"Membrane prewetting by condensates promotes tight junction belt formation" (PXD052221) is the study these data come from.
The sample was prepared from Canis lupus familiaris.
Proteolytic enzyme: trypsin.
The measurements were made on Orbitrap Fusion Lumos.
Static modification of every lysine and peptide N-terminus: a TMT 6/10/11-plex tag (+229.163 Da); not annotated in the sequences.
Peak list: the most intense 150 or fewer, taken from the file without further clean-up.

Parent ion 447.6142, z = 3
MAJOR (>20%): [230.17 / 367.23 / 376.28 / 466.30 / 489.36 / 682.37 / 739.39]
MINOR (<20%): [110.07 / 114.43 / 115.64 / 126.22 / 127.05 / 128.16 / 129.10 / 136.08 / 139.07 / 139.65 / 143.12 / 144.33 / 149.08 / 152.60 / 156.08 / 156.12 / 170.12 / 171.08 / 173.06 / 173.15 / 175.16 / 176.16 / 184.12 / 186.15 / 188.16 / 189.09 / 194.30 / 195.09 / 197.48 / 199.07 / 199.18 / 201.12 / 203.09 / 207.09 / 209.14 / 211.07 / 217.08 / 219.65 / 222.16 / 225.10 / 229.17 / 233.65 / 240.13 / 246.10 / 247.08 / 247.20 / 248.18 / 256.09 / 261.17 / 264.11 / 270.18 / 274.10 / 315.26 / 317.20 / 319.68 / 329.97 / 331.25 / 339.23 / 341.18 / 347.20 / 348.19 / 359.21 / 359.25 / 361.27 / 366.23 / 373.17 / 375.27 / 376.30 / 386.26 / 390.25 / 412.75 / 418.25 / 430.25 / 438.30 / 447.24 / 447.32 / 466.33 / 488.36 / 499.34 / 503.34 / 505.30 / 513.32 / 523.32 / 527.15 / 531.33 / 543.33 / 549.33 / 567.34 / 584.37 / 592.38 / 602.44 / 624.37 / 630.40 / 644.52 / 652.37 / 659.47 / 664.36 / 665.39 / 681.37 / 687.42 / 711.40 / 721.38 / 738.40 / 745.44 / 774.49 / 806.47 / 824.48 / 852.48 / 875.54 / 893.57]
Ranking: {"HVTDGLLK": "confident, 99%"}
Mods: only the fixed ones
Formula: C55[13C]8H107N13[15N]2O16
Calculated monoisotopic mass: 1339.8229 Da
Precursor mass error: -1.6 ppm
Intensity explained: 78%
Source protein: KIAA1217 (KIAA1217, A0A8P0S9T5)
Protein positions: 867-874
Precursor neutral mass: 1339.821 Da
Order not fixed by the main ion series: none
Assignments: 376.28 is y1 | 489.36 is y2 | 602.44 is y3 | 659.47 is y4 | 774.49 is y5 | 875.54 is y6 | 367.23 is b1 | 184.12 is b1^2 | 466.30 is b2 | 233.65 is b2^2 | 567.34 is b3 | 682.37 is b4 | 739.39 is b5 | 852.48 is b6 | 359.25 is y1-NH3 | 549.33 is b3-H2O | 664.36 is b4-H2O | 721.38 is b5-H2O | 339.23 is a1 | 438.30 is a2 | 711.40 is a5 | 824.48 is a6 | 173.06 is internal DG | 189.09 is internal TD-CO | 199.07 is internal TD-H2O | 201.12 is internal VT | 217.08 is internal TD | 256.09 is internal TDG-H2O | 274.10 is internal TDG | 373.17 is internal VTDG | 110.07 is imm(H) | 230.17 is tag ion